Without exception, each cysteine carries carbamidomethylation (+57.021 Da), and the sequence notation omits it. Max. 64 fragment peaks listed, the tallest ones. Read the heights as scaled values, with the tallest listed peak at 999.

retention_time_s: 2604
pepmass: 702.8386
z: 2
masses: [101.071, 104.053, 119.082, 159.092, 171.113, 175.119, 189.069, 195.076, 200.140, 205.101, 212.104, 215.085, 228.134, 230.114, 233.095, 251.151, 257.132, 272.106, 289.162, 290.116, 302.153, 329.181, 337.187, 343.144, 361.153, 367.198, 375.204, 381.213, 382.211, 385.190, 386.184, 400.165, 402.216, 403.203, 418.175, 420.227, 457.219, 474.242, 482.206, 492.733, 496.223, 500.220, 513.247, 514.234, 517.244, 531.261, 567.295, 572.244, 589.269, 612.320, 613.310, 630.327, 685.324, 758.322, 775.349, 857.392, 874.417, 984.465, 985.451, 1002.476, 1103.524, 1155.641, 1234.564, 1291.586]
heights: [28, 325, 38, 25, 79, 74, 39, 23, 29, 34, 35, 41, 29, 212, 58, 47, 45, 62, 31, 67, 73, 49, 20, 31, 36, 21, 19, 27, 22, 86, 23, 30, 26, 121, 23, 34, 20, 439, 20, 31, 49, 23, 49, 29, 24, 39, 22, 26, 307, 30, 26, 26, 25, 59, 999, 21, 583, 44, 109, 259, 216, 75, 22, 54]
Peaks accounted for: 101.071: Imm-Q, 104.053: Imm-M, 159.092: Imm-W, 171.113: b2, 175.119: y1, 189.069: int(GM), 200.140: int(QV-CO), 205.101: int(MT-CO), 212.104: int(TQ-H2O), 215.085: int(MT-H2O), 228.134: int(QV), 230.114: int(TQ), 233.095: int(MT), 272.106: int(GMT-H2O), 289.162: y2, 290.116: int(GMT), 302.153: b3, 329.181: int(TQV), 343.144: int(MTQ-H2O), 361.153: int(MTQ), 375.204: a4, 385.190: b4-H2O, 403.203: b4, 418.175: int(GMTQ), 457.219: y4-NH3, 474.242: y4, 492.733: y8-H2O++, 513.247: b5-H2O, 514.234: b5-NH3, 531.261: b5, 572.244: y5-NH3, 589.269: y5, 612.320: b6-H2O, 630.327: b6, 758.322: y6-NH3, 775.349: y6, 857.392: y7-NH3, 874.417: y7, 984.465: b9-H2O, 985.451: b9-NH3, 1002.476: b9, 1103.524: y9, 1234.564: y10, 1291.586: y11
Candidates: {"LGMTQVWDANNR": 0.99}
Share of listed intensity explained: 89%; Measured neutral mass: 1403.663 Da; Order not shown by the fragments: none

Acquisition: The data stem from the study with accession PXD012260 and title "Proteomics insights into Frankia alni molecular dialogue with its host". Sample: Frankia alni ACN14a. Conditions of this sample: strain: ACN14a. Peptides were produced with trypsin as the protease. The peptides were measured on Q Exactive.